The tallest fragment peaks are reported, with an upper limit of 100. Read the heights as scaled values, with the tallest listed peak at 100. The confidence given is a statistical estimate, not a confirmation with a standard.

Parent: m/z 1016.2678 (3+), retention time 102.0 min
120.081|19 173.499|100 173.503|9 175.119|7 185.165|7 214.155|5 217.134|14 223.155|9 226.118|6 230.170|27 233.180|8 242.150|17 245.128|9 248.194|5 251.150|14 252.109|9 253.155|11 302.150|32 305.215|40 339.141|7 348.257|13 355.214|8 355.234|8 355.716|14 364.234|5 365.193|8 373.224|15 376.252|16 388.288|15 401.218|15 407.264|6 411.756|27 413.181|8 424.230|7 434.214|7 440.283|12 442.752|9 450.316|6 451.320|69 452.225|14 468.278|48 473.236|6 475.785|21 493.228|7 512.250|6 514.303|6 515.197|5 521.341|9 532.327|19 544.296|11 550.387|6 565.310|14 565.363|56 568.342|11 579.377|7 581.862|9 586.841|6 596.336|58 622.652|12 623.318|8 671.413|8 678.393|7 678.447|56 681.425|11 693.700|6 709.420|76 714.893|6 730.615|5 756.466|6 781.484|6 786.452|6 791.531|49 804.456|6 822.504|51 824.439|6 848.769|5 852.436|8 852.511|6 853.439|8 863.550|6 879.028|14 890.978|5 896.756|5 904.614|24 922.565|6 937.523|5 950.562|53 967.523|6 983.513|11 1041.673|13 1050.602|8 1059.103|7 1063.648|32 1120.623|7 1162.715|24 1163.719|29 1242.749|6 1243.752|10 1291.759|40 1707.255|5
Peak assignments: y1 +K(tmtpro) = 451.320 | y2 +N = 565.363 | y3 +L = 678.447 | y4 +I = 791.531 | y5 +L = 904.614 | y6 +H = 1041.673 | y6++ = 521.341 | y8 +SN = 1242.749 | y11++ +GVI = 756.466 | b1 +(tmtpro)-Y = 468.278 | b2 +Q = 596.336 | b3 +L = 709.420 | b4 +L = 822.504 | b5 +Q = 950.562 | b6 +L = 1063.648 | b7 +V = 1162.715 | b8 +E = 1291.759 | a1 = 440.283 | a2 = 568.342 | a3 = 681.425 | a5 = 922.565 | internal-QL-CO = 214.155 | internal-PF-CO = 217.134 | internal-HL-CO = 223.155 | internal-QL = 242.150 | internal-PF = 245.128 | internal-HL = 251.150 | internal-NH = 252.109 | internal-PFG = 302.150 | internal-SNH = 339.141 | internal-QLL = 355.234 | internal-HLI = 364.234 | internal-NHL = 365.193 | internal-PFGV = 401.218 | internal-ISNH = 452.225 | internal-VEPF = 473.236 | internal-PFGVI = 514.303 | imm(F) = 120.081 | whole tag = 305.215 | b7 13C = 1163.719
Peptide candidates:
#1 (tmtpro)-YQLLQLVEPFGVISNHLILNK(tmtpro) (prob. 99%)
PTMs: a TMTpro tag on the N-terminus and a TMTpro tag on K21 | Molecular formula: C131[13C]14H234N30[15N]4O36 | Bond coverage: 16 of 20 | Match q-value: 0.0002 | Species: Rattus norvegicus | Order not shown by the fragments: P9-F10, G11-I13, S14-N15

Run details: Sampled organism(s): Rattus norvegicus. Conditions of this sample: material: whole brain. Proteolysis was carried out with trypsin. Instrument used: Orbitrap Fusion. Fragmentation used: HCD.